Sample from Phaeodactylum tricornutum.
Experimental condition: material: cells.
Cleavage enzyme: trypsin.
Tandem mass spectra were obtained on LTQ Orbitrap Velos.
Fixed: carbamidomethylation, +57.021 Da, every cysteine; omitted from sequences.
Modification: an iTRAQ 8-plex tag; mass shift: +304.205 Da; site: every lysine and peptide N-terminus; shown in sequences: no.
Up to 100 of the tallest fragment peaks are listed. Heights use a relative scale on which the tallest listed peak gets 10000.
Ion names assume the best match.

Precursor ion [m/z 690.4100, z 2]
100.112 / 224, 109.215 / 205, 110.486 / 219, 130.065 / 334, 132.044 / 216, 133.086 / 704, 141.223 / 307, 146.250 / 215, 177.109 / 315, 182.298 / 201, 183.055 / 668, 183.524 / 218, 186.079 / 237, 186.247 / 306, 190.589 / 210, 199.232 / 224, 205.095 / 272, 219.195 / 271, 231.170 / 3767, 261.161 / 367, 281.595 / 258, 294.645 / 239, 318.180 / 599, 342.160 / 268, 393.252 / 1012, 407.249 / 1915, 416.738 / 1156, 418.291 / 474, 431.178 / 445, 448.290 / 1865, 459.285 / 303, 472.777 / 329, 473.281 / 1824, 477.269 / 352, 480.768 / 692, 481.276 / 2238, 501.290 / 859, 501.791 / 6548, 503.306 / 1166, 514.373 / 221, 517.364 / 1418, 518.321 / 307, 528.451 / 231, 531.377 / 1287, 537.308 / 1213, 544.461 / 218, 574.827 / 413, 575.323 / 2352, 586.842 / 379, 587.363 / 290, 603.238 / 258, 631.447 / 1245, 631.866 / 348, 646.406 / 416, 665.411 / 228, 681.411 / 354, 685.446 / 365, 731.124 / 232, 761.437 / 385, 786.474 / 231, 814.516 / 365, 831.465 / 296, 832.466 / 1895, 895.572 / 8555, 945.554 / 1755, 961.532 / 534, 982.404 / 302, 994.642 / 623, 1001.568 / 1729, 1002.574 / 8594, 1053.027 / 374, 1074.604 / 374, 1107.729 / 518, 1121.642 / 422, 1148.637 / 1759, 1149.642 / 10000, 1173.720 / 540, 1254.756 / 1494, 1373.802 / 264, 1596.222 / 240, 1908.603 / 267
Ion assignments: y2 (231.170) | internal LGF (318.180) | b3 (646.406) | b4 (761.437) | b5 (832.466) | b6 (945.554) | b7 (1002.574) | a8 (1121.642) | b8 (1149.642)
ID: DLLDALGFIV - very strong
Modified residues: only the fixed ones
Precursor mass error: +2.9 ppm
Source protein: Helicase-associated domain-containing protein (PTTT1_LOCUS28052, A0A8J9SY80)
Protein's organism: Phaeodactylum tricornutum
Order not shown by the fragments: D1-L3, I9-V10